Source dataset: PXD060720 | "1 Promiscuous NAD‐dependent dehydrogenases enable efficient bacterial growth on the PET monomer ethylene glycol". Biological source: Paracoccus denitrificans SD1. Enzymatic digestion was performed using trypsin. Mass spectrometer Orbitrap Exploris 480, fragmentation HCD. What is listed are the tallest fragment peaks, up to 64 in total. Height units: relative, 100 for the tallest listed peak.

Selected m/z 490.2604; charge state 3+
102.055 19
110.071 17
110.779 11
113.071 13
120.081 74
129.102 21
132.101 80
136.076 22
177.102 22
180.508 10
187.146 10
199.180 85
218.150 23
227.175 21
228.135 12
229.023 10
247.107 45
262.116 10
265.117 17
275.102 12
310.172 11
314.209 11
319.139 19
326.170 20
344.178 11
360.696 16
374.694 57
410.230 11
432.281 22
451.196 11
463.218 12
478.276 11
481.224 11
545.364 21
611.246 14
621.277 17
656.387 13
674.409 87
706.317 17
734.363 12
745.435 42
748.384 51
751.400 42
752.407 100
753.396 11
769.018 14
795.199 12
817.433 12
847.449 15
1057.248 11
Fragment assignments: 218.150 = y2+, 432.281 = y4+, 545.364 = y5+, 674.409 = y6+, 611.246 = b5+, 129.102 = y1-H2O+, 314.209 = y3-NH3+, 478.276 = y9-NH3++, 275.102 = b2-H2O+, 706.317 = b6-H2O+, 102.055 = a1+, 265.117 = a2+, 319.139 = int. GFN, 326.170 = int. ELT-H2O, 344.178 = int. ELT, 120.081 = F immonium, 136.076 = Y immonium
Possible peptides:
1. EYGFNLAELTIAK (near certain, 99%)
PTMs: none
Molecular formula: C68H105N15O21
Precursor mass error: -1.1 ppm
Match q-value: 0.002
Protein's organism: Paracoccus denitrificans
Neutral mass: 1467.759 Da